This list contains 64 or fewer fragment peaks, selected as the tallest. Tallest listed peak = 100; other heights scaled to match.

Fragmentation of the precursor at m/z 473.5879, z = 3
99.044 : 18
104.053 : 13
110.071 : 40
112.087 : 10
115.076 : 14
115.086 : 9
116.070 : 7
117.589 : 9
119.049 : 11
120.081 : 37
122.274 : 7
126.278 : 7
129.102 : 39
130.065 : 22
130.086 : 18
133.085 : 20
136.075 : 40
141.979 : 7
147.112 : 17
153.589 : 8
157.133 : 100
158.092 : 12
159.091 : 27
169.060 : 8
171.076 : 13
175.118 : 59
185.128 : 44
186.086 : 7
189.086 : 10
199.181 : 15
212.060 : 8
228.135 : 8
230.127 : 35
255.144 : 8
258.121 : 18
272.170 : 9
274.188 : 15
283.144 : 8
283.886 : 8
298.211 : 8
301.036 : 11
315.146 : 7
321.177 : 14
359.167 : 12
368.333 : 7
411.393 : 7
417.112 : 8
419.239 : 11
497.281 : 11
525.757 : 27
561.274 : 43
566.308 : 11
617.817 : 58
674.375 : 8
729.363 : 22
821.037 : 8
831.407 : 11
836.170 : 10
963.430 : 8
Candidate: AILAAMGFRPTDR, 90%
Modifications: none | Formula: C62H103N19O17S | Calculated monoisotopic mass: 1417.7500 Da | Mass error: -5.7 ppm | Cleavages seen: 4 of 12 | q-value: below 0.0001 | Protein match: 4-alpha-glucanotransferase (malQ, A0A0K2G9G5) | Organism: Nitrospira moscoviensis | Measured neutral mass: 1417.742 Da | Residues whose order the peaks leave open: A1-I2, A5-D12
Ions assigned:
immonium M: 104.053
immonium R-NH3: 112.087
immonium F: 120.081
a2: 157.133
y1-NH3: 158.092
y1: 175.118
b2: 185.128
b3: 298.211
y9^2: 525.757
y10^2: 561.274
y11^2: 617.817
y7-NH3: 831.407

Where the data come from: The sample was taken from Nitrospira moscoviensis. The sample: run type: fraction series; strain: M-1; genome: NZ_CP011801.1; material: cells; medium: NOB mineral salts medium with nitrite; setting: membrane bioreactor, steady state; extract: soluble protein fraction, high pH reversed-phase fractionated; fraction: high pH fraction 8. enzyme=trypsin. Spectra from Q Exactive.